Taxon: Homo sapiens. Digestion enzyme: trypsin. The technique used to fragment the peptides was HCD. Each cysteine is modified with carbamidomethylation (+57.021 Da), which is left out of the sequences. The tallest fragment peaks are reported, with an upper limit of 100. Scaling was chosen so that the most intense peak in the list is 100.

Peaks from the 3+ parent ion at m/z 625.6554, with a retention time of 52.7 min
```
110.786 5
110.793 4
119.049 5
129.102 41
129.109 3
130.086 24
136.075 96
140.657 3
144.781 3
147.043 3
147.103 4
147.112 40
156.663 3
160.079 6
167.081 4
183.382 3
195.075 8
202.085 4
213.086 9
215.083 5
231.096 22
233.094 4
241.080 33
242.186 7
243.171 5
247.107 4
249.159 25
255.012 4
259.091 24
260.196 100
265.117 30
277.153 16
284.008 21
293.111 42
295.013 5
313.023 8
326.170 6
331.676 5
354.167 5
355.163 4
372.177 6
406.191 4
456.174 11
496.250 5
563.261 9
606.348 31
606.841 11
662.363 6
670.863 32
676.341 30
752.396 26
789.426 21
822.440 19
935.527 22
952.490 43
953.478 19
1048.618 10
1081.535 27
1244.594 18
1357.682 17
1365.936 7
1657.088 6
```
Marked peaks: 147.112 -> y1 +K | 260.196 -> y2 +I | 822.440 -> y7 | 935.527 -> y8 +I | 1048.618 -> y9 +I | 606.348 -> y10^2 +Y | 670.863 -> y11^2 +E | 752.396 -> y12^2 +Y | 259.091 -> b2 +EE | 372.177 -> b3 +I | 129.102 -> y1-H2O | 130.086 -> y1-NH3 | 242.186 -> y2-H2O | 243.171 -> y2-NH3 | 241.080 -> b2-H2O | 354.167 -> b3-H2O | 231.096 -> a2 | 249.159 -> internal-IY-CO | 265.117 -> internal-YE-CO | 277.153 -> internal-IY | 293.111 -> internal-YE | 456.174 -> internal-YEY | 136.075 -> imm Y
Likeliest peptide: EEIYEYIIFRGSDIK
Match confidence: confident
Close rivals: none in contention
Modifications: none | Calculated mass: 1873.9462 Da | Error: -1.0 ppm | Matched intensity: 65% | Bond coverage: 9 of 14 | Source protein: Protein LSM14 homolog B (LSM14B, Q9BX40) | Location: 61-75 | Measured neutral mass: 1873.944 Da